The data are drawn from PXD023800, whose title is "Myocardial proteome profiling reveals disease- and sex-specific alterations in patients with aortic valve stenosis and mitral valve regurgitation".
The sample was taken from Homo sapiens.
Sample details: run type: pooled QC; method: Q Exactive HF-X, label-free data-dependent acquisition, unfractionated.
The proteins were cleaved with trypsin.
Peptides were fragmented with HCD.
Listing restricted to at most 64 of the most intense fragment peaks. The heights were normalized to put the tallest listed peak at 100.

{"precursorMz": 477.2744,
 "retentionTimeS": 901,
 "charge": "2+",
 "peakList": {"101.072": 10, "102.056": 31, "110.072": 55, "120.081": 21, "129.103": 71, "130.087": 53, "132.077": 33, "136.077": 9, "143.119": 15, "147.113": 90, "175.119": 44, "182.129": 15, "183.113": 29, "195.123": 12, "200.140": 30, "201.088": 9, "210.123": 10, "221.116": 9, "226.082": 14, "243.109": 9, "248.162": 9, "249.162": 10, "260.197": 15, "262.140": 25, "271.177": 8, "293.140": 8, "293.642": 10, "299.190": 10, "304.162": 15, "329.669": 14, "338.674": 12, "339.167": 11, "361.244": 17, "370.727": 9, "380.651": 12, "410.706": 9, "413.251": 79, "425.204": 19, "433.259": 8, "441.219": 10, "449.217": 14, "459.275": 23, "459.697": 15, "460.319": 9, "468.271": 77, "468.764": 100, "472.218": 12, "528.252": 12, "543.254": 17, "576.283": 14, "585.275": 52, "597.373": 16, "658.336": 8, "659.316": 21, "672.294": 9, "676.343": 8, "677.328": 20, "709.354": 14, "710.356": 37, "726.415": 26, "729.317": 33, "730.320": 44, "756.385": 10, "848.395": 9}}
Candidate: QVEHVTIK (99%)
Calculated monoisotopic mass: 952.5342 Da | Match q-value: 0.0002 | From protein: Laforin (EPM2A, O95278) | Organism: Homo sapiens | Measured neutral mass: 952.534 Da | Order taken from the database: none
Fragment matches:
ion	m/z
a1	101.072
imm. E	102.056
imm. H	110.072
y1-18	129.103
y1-17	130.087
y1	147.113
a2	200.140
b2-18	210.123
y2	260.197
y5^2+	299.190
b6-18^2+	338.674
b3-18	339.167
y3	361.244
y7^2+	413.251
y4	460.319
p-18^2+	468.271
p-17^2+	468.764
b5-17	576.283
y5	597.373
b6-18	676.343
b6-17	677.328
y6	726.415